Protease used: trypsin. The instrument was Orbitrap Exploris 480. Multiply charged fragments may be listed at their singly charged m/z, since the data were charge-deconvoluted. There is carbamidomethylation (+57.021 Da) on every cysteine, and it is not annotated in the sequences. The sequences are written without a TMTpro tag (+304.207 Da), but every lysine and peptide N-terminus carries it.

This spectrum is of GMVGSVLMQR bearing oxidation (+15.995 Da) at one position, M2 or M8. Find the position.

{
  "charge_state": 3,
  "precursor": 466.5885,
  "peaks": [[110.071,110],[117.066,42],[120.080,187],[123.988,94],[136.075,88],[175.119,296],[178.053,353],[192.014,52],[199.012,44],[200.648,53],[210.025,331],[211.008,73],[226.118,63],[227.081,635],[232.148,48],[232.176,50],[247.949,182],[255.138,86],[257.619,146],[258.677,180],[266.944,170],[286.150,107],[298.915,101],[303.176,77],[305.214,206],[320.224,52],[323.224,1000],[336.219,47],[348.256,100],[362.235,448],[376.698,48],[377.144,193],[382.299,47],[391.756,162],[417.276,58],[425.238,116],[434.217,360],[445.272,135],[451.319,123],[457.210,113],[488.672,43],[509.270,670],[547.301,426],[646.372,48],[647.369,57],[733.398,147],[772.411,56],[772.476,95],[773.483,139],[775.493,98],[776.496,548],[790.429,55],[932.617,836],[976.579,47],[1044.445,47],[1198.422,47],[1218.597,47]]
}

The site that agrees with y3 at 434.217, b2 at 509.270 and y4 at 547.301 is M2 and not M8. It is on M2, making the peptide GM[+15.9949]VGSVLMQR.

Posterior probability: 99%
Ions assigned: 509.27 is b2, 362.24 is b1, 547.30 is y4, 434.22 is y3, 175.12 is y1, 305.21 is whole tag, 733.40 is y6, 445.27 is b2-CH4SO, 286.15 is y2-NH3, 303.18 is y2, 772.41 is y7-H2O, 790.43 is y7, 646.37 is y5